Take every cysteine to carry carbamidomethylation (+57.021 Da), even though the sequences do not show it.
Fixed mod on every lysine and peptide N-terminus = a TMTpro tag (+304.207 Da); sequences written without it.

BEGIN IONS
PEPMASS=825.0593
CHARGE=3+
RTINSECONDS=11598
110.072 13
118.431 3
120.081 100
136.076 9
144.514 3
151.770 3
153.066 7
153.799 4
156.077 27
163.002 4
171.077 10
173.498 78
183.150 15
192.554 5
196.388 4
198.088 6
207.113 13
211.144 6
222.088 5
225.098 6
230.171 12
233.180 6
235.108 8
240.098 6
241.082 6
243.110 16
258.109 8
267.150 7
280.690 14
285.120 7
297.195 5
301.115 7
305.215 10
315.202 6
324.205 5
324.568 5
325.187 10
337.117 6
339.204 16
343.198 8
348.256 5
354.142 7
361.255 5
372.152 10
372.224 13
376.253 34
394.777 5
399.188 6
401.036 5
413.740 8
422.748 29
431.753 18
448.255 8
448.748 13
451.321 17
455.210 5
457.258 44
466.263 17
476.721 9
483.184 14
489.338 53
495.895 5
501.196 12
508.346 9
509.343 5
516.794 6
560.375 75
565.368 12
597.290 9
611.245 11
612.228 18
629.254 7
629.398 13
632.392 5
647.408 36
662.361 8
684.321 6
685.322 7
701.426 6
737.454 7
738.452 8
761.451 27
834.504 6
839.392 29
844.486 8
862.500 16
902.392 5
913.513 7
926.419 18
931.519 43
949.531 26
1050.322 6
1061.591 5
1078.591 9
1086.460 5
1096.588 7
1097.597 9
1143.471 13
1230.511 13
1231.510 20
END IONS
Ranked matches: {"ALASNTSFFSGCSPIQEESH": 0.99}
Mods: only the fixed ones
Error: +0.4 ppm
Share of listed intensity explained: 57%
Protein: Chromosome-associated kinesin KIF4 (Kif4, P33174)
Organism: Mus musculus
Neutral mass: 2472.156 Da
Peak annotations: 110.072 imm H | 120.081 imm F | 156.077 y1+ | 183.150 int(PI-CO) | 207.113 int(SF-CO) | 211.144 int(PI) | 225.098 y2-H2O+ | 235.108 int(SF) | 240.098 int(QE-H2O) | 243.110 y2+ | 258.109 int(QE) | 305.215 intact tag | 339.204 int(PIQ) | 348.256 a1+ | 354.142 y3-H2O+ | 372.152 y3+ | 376.253 b1+ | 483.184 y4-H2O+ | 489.338 b2+ | 501.196 y4+ | 560.375 b3+ | 597.290 int(PIQEE) | 611.245 y5-H2O+ | 612.228 y5-NH3+ | 629.254 y5+ | 629.398 b4-H2O+ | 647.408 b4+ | 684.321 int(PIQEES) | 761.451 b5+ | 834.504 a6+ | 839.392 y7+ | 844.486 b6-H2O+ | 862.500 b6+ | 926.419 y8+ | 931.519 b7-H2O+ | 949.531 b7+ | 1078.591 b8-H2O+ | 1086.460 y9+ | 1143.471 y10+ | 1230.511 y11+

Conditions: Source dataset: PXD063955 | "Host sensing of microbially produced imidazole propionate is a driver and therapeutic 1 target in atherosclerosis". Species sampled: Mus musculus. The sample was digested using trypsin. Precursors were fragmented using HCD; instrument: Orbitrap Fusion.